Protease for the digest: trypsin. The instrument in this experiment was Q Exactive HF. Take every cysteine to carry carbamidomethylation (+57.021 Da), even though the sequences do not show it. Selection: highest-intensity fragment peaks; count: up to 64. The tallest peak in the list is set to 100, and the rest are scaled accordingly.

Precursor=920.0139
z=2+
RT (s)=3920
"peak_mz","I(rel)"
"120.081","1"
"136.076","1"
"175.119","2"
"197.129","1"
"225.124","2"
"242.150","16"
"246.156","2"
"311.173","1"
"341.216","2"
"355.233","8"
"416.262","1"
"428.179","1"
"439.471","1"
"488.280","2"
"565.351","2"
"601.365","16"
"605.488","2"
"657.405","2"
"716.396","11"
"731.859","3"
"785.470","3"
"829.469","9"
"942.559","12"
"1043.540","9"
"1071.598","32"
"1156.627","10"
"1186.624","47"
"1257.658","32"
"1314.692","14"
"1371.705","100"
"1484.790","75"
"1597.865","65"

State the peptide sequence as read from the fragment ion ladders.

Taking the precursor at m/z 920.0139 with its charge of 2+, we get a neutral mass of 1838.013 Da.

y-ion ladder, read starting at the C-terminus, from H2O plus a proton (19.018):
y1 175.119: +156.101 = R
y2 246.156: +71.037 = A
y4 488.280: +242.124 = a gap consistent with E + L/I, or K + N
y5 601.365: +113.085 = L/I
y6 716.396: +115.031 = D
y7 829.469: +113.073 = L/I
y8 942.559: +113.090 = L/I
y9 1071.598: +129.039 = E
y10 1186.624: +115.026 = D
y11 1257.658: +71.034 = A
y12 1371.705: +114.047 = N
y13 1484.790: +113.085 = L/I
y14 1597.865: +113.075 = L/I
From the final y ion to the whole peptide (MH+): 241.16 = a gap consistent with L/I + Q

Reading from the N-terminal end, the b series starts at a proton (1.007):
b2 242.150: +241.143 = a gap consistent with L/I + Q
b3 355.233: +113.083 = L/I

Sequence with mass gaps: (241.143 Da)LLNADELLDL(242.124 Da)AR. Leu and Ile weigh the same, so both are written L.

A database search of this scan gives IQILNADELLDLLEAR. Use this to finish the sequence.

241.143: IQ, 241.143 by calculation
242.124: LE, 242.127 by calculation
Its calculated mass is 1838.015 Da, and the precursor gives 1838.013.

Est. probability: 99%
Fragment ions: 175.119 = y1 | 246.156 = y2 | 488.280 = y4 | 601.365 = y5 | 716.396 = y6 | 829.469 = y7 | 942.559 = y8 | 1071.598 = y9 | 1186.624 = y10 | 1257.658 = y11 | 1371.705 = y12 | 1484.790 = y13 | 1597.865 = y14 | 242.150 = b2 | 355.233 = b3 | 225.124 = b2-NH3 | 341.216 = internal-ILN